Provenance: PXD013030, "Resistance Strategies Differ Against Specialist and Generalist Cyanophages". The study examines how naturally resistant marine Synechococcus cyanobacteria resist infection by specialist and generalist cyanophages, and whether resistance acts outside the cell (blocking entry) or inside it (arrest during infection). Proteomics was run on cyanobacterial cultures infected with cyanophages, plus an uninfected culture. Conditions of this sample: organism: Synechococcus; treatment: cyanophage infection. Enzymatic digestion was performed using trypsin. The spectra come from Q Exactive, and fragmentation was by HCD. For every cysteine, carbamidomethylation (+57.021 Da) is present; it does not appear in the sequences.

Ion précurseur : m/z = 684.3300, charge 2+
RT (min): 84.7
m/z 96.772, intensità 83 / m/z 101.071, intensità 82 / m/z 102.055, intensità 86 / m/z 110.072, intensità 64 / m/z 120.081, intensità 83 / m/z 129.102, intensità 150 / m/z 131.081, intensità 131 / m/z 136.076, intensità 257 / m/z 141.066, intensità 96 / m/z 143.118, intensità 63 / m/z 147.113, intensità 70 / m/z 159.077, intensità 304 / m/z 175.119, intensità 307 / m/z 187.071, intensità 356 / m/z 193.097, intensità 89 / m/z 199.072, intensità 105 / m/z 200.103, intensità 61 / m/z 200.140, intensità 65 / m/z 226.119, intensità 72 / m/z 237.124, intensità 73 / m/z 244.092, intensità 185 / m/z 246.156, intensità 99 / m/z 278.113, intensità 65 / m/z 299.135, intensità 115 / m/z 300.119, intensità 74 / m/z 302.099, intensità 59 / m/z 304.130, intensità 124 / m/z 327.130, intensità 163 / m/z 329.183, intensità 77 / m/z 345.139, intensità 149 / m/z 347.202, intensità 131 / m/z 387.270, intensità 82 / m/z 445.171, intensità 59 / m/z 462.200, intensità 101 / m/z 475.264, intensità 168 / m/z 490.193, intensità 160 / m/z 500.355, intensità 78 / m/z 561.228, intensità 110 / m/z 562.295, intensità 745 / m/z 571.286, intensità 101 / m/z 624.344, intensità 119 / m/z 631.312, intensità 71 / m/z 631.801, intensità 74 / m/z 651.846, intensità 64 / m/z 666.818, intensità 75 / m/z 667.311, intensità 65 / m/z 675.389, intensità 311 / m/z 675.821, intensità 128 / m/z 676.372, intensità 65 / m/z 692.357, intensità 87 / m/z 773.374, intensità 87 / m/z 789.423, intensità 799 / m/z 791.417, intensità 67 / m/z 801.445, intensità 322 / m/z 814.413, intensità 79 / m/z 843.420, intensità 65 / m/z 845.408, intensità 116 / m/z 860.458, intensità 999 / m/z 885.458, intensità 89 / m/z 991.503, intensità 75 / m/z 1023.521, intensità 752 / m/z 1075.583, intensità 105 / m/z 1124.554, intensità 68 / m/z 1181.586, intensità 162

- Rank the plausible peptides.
  #1 GEGTYANLSQTAR, probability 0.99

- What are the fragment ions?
  imm Q (101.071) | imm E (102.055) | imm Y (136.076) | a2 (159.077) | y1 (175.119) | b2 (187.071) | b3 (244.092) | y2 (246.156) | b4-H2O (327.130) | y6-H2O(2+) (329.183) | b4 (345.139) | y3 (347.202) | y4 (475.264) | b5-H2O (490.193) | b6-H2O (561.228) | y5 (562.295) | y6 (675.389) | prec-NH3(2+) (675.821) | y7 (789.423) | y8-NH3 (843.420) | y8 (860.458) | y9 (1023.521) | y10 (1124.554) | y11 (1181.586)

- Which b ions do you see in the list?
  b2, b3 and b4.

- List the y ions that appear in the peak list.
  y1, y2, y3, y4, y5, y6, y7, y8, y9, y10 and y11.

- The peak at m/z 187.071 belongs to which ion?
  That peak, m/z 187.071, is b2: the first 2 residues (GE), charge 1+.

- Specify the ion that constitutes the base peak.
  For m/z 860.458, the assignment is y8: the last 8 residues (ANLSQTAR), charge 1+.